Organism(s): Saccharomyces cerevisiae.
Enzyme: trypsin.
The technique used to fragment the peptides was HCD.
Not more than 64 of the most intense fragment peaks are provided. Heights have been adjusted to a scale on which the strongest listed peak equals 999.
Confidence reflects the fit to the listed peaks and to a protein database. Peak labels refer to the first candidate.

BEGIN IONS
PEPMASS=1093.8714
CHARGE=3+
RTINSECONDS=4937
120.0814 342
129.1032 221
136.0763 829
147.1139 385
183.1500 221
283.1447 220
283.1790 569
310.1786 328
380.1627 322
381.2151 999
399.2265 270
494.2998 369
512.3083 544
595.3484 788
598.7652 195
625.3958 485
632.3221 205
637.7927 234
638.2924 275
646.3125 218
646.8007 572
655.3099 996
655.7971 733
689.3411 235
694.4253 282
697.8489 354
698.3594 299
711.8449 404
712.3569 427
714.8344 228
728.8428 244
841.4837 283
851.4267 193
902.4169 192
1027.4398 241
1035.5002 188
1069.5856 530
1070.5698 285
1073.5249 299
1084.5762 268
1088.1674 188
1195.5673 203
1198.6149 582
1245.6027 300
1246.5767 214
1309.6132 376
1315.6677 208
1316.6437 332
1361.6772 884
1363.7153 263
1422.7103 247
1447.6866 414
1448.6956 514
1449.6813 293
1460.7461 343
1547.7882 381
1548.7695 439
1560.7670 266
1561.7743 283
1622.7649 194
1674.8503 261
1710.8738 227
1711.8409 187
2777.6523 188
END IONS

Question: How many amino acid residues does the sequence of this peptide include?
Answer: It contains 28 residues.

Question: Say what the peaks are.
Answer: 120.08 immonium F, 129.10 y1-H2O, 136.08 immonium Y, 147.11 y1, 183.15 a2, 283.18 int(PGK), 310.18 y2, 381.22 y3, 494.30 y4, 595.35 y5, 646.31 b12-H2O²⁺, 646.80 b12-NH3²⁺, 655.31 b12²⁺, 694.43 y6, 711.84 b13²⁺, 841.48 y7, 851.43 b8, 1069.59 y9, 1195.57 b11, 1198.61 y10, 1309.61 b12, 1361.68 y11, 1422.71 b13, 1460.75 y12, 1547.79 y13, 1710.87 y14

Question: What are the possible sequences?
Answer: LPGKPEDNQDTNIFYSVYENNFVTIAYK (almost certain, 99%)

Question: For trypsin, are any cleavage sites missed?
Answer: Zero missed sites.